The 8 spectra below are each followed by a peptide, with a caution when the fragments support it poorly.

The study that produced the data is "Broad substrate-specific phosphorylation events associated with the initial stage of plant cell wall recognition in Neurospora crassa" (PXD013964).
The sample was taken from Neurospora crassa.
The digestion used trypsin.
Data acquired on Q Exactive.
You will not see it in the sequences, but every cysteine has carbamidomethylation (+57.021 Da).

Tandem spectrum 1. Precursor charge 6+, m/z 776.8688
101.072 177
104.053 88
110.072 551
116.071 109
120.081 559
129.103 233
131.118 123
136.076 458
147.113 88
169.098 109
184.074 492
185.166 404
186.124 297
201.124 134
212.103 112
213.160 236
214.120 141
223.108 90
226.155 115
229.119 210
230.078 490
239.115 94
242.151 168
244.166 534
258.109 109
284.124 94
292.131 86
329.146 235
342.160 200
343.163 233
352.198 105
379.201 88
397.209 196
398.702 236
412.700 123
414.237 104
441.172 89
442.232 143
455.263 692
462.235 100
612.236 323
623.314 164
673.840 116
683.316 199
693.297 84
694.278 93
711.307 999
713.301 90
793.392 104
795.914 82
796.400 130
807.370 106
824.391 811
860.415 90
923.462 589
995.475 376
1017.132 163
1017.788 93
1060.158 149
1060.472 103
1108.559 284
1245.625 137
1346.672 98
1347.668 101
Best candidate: STDHGNVLVLDNVIQCTERDEFSYQEM[+15.9949]ITHLAMNSHPNPK [fairly confident]
Calculated mass: 4655.1479 Da | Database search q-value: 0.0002 | Source protein: Spermidine synthase (spe-3, Q9Y8H7) | Protein's organism: Neurospora crassa | Order not fixed by the main ion series: S1-H4, G5-N6, L10-I14, C16-I28, A32-M33, N34-H36, P37-N38
Ions assigned: 147.113 (y1), 244.166 (y2), 455.263 (y4), 793.392 (y7), 995.475 (y9), 1108.559 (y10), 1245.625 (y11), 623.314 (y11++), 1346.672 (y12), 673.840 (y12++), 1017.788 (y25+++), 1060.472 (y26+++), 441.172 (b4), 612.236 (b6), 711.307 (b7), 824.391 (b8), 412.700 (b8++), 923.462 (b9), 462.235 (b9++), 129.103 (y1-H2O), 226.155 (y2-H2O), 693.297 (b7-H2O), 694.278 (b7-NH3), 807.370 (b8-NH3), 1347.668 (b13-NH3), 683.316 (a7), 796.400 (a8), 185.166 (int. VL-CO), 186.124 (int. NV-CO), 201.124 (int. LD-CO), 212.103 (int. PN), 213.160 (int. VL), 214.120 (int. NV), 229.119 (int. LD), 230.078 (int. DN), 239.115 (int. TH), 242.151 (int. IQ), 258.109 (int. QE), 292.131 (int. YQ), 329.146 (int. DNV), 343.163 (int. LDN), 352.198 (int. ITH), 442.232 (int. VLDN), 101.072 (imm(Q)), 104.053 (imm(M)), 110.072 (imm(H)), 120.081 (imm(F)), 136.076 (imm(Y))

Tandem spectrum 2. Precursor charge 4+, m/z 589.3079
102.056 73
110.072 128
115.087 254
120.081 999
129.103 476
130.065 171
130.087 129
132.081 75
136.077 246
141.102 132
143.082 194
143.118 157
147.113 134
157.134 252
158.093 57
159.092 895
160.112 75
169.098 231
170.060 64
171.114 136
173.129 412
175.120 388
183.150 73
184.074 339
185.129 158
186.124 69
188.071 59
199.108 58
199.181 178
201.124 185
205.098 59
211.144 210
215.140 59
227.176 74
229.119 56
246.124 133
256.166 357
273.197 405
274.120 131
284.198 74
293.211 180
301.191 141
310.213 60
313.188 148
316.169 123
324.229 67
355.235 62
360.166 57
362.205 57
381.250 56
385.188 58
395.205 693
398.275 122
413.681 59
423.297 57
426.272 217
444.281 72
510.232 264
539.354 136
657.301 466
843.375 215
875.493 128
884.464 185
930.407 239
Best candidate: AALLGLPTPAFSTALSWFDGYR [fairly confident]
Calculated mass: 2353.2107 Da | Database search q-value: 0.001 | Source protein: 6-phosphogluconate dehydrogenase, decarboxylating (ppm-2, Q7SFZ4) | Protein's organism: Neurospora crassa | Order not fixed by the main ion series: L4-G5, P7-L15, G20-Y21
Ions assigned: 175.120 (y1), 395.205 (y3), 510.232 (y4), 657.301 (y5), 843.375 (y6), 930.407 (y7), 143.082 (b2), 256.166 (b3), 426.272 (b5), 539.354 (b6), 158.093 (y1-NH3), 413.681 (y6-NH3++), 115.087 (a2), 398.275 (a5), 141.102 (int. PA-CO), 143.118 (int. LG-CO), 157.134 (int. AL-CO), 169.098 (int. PA), 171.114 (int. LG), 173.129 (int. LS-CO), 183.150 (int. LP-CO), 185.129 (int. AL), 199.108 (int. PT), 199.181 (int. LL-CO), 201.124 (int. LS), 211.144 (int. LP), 227.176 (int. LL), 246.124 (int. SW-CO), 274.120 (int. SW), 284.198 (int. LLG), 316.169 (int. PAF), 355.235 (int. ALLG), 381.250 (int. LGLP), 120.081 (imm(F)), 136.077 (imm(Y)), 159.092 (imm(W))

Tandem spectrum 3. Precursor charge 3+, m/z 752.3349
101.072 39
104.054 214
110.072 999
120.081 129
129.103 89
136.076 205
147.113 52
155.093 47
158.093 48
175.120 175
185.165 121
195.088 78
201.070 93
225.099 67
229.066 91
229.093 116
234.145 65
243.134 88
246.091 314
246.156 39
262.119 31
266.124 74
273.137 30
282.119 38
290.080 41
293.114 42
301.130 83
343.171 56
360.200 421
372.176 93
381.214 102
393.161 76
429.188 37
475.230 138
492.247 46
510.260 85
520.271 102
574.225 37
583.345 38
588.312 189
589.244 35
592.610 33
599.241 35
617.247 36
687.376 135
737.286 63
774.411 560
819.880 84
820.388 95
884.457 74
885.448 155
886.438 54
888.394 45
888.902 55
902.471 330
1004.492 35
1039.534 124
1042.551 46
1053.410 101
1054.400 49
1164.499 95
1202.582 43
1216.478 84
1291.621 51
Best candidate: MNFSHGSYEYHQSVIDNAR [confident]
Calculated mass: 2253.9862 Da | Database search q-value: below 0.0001 | Source protein: Pyruvate kinase (ace-8, Q7RVA8) | Protein's organism: Neurospora crassa | Order not fixed by the main ion series: M1-N2, G6-E9
Ions assigned: 175.120 (y1), 246.156 (y2), 360.200 (y3), 475.230 (y4), 588.312 (y5), 687.376 (y6), 774.411 (y7), 902.471 (y8), 1039.534 (y9), 520.271 (y9++), 1202.582 (y10), 819.880 (y14++), 888.394 (y15++), 246.091 (b2), 393.161 (b3), 617.247 (b5), 1053.410 (b9), 1216.478 (b10), 158.093 (y1-NH3), 343.171 (y3-NH3), 884.457 (y8-H2O), 885.448 (y8-NH3), 229.066 (b2-NH3), 599.241 (b5-H2O), 195.088 (int. HG), 225.099 (int. SH), 262.119 (int. NF), 266.124 (int. HQ), 273.137 (int. YH-CO), 282.119 (int. SHG), 293.114 (int. YE), 301.130 (int. YH), 429.188 (int. YHQ), 101.072 (imm(Q)), 104.054 (imm(M)), 110.072 (imm(H)), 120.081 (imm(F)), 136.076 (imm(Y)), 820.388 (y14++ isotope), 888.902 (y15++ isotope)

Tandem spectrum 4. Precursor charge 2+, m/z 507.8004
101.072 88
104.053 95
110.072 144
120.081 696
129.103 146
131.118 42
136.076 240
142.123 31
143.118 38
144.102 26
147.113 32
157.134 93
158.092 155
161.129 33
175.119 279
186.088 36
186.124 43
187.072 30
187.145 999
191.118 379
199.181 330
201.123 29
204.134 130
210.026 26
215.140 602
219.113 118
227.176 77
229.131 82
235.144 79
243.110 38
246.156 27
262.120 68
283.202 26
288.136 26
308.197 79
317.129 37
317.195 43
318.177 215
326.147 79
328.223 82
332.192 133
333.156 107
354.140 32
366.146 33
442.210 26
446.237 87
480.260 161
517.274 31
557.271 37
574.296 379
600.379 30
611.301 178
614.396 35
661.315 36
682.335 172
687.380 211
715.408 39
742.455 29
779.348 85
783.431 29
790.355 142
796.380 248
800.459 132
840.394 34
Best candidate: TLLIGANGAGK [confident]
Calculated mass: 1013.5869 Da | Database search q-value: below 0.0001 | Source protein: ABC transporter (NCU04097, Q1K6V7) | Protein's organism: Neurospora crassa | Order not fixed by the main ion series: T1-L2, G8-A9
Ions assigned: 147.113 (y1), 204.134 (y2), 332.192 (y4), 446.237 (y5), 517.274 (y6), 574.296 (y7), 687.380 (y8), 800.459 (y9), 215.140 (b2), 328.223 (b3), 129.103 (y1-H2O), 186.124 (y2-H2O), 557.271 (y7-NH3), 783.431 (y9-NH3), 187.145 (a2), 186.088 (int. GAG), 243.110 (int. GAN)

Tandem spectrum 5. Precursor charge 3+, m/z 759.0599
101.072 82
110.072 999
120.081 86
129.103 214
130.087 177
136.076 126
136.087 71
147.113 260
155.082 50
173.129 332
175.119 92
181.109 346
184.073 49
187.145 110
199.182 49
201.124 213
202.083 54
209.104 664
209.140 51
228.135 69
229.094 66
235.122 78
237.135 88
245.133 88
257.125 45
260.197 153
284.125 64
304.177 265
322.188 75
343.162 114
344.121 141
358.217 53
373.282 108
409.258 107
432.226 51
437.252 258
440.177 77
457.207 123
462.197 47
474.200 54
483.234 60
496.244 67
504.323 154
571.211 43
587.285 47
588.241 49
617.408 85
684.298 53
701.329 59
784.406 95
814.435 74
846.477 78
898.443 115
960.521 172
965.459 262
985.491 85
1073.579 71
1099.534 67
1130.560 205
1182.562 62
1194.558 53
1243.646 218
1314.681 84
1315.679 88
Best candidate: GGKEDLLATVNLVPGESVYGEK [tentative]
Ions assigned: 147.113 (y1), 496.244 (y4), 965.459 (y9), 483.234 (y9++), 129.103 (y1-H2O), 130.087 (y1-NH3), 136.076 (imm(Y))

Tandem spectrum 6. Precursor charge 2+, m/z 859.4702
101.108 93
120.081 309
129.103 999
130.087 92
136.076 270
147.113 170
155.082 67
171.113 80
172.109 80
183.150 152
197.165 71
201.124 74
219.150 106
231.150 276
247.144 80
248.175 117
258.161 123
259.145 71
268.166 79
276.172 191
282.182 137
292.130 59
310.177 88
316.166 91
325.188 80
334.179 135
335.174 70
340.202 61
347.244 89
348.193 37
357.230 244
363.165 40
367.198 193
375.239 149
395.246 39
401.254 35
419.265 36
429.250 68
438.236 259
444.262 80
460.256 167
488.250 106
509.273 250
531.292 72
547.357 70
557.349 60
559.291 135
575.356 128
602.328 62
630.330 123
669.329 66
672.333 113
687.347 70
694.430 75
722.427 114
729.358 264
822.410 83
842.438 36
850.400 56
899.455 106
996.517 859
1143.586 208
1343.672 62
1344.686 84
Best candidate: KFVSLFPGLGYAAGYK [confident]
Calculated mass: 1716.9239 Da | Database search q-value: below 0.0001 | Source protein: Mitochondrial carrier protein (NCU03561, Q1K4V9) | Protein's organism: Neurospora crassa | Order not fixed by the main ion series: K1-F2, S4-L5, P7-G8
Ions assigned: 147.113 (y1), 310.177 (y2), 367.198 (y3), 438.236 (y4), 509.273 (y5), 672.333 (y6), 729.358 (y7), 842.438 (y8), 996.517 (y10), 1143.586 (y11), 276.172 (b2), 375.239 (b3), 575.356 (b5), 722.427 (b6), 129.103 (y1-H2O), 130.087 (y1-NH3), 258.161 (b2-H2O), 259.145 (b2-NH3), 357.230 (b3-H2O), 444.262 (b4-H2O), 557.349 (b5-H2O), 101.108 (a1), 248.175 (a2), 347.244 (a3), 547.357 (a5), 694.430 (a6), 155.082 (int. PG), 171.113 (int. GL), 201.124 (int. SL), 219.150 (int. FV-CO), 247.144 (int. FV), 268.166 (int. PGL), 292.130 (int. GYA), 316.166 (int. FVS-H2O), 325.188 (int. PGLG), 334.179 (int. FVS), 348.193 (int. SLF), 363.165 (int. GYAA), 488.250 (int. PGLGY), 559.291 (int. PGLGYA), 120.081 (imm(F)), 136.076 (imm(Y))

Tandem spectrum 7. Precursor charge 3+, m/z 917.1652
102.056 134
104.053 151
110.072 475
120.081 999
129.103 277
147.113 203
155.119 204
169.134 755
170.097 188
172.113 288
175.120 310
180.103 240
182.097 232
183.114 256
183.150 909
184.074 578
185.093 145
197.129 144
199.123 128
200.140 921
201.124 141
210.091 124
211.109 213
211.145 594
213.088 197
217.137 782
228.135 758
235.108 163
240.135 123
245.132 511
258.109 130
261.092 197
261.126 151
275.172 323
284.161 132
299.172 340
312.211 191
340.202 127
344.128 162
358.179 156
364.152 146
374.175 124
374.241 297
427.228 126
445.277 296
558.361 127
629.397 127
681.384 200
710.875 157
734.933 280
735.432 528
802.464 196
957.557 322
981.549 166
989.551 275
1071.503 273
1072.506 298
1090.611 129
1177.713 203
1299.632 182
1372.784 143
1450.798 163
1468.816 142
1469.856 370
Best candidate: LMETSPIPIM[+15.9949]GICLGHQLLALAVGAK [fairly confident]
Calculated mass: 2748.4740 Da | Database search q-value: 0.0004 | Source protein: Carbamoyl phosphate synthase arginine-specific small chain (arg-2, P22572) | Protein's organism: Neurospora crassa | Order not fixed by the main ion series: L1-M2, T4-I7, P8-L14, G15-L19, G24-A25
Ions assigned: 147.113 (y1), 275.172 (y3), 374.241 (y4), 445.277 (y5), 558.361 (y6), 629.397 (y7), 1177.713 (y12), 989.551 (y19++), 245.132 (b2), 374.175 (b3), 129.103 (y1-H2O), 200.140 (y2-H2O), 201.124 (y2-NH3), 957.557 (y19-CH4SO++), 217.137 (a2), 228.135 (int. AVG), 299.172 (int. AVGA), 358.179 (int. PIM[+15.9949]), 102.056 (imm(E)), 104.053 (imm(M)), 110.072 (imm(H))

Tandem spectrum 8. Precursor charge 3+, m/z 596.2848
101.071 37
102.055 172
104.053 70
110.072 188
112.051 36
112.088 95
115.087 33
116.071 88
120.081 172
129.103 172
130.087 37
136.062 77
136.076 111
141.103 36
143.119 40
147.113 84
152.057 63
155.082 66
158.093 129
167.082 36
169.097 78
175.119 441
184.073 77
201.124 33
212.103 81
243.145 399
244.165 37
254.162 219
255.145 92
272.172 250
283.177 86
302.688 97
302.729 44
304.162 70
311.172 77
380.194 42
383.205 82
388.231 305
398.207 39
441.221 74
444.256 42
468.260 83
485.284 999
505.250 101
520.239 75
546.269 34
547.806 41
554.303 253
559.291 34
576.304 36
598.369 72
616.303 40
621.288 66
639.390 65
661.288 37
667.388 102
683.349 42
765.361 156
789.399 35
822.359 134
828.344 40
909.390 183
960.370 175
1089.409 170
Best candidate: NRTS[+79.9663]LLLSGGSTSEER [leaning]; or NRT[+79.9663]SLLLSGGSTSEER [doubtful]
The doubt is over which residue is modified.
Source protein: LAlv9 family protein (NCU07023, V5IMN4) | Protein's organism: Neurospora crassa
Ions assigned (best match): 175.119 (y1), 304.162 (y2), 520.239 (y4), 621.288 (y5), 822.359 (y8), 909.390 (y9), 765.361 (b6), 158.093 (y1-NH3), 441.221 (b4-H3PO4), 554.303 (b5-H3PO4), 667.388 (b6-H3PO4), 102.055 (imm(E)), 112.088 (imm(R-NH3))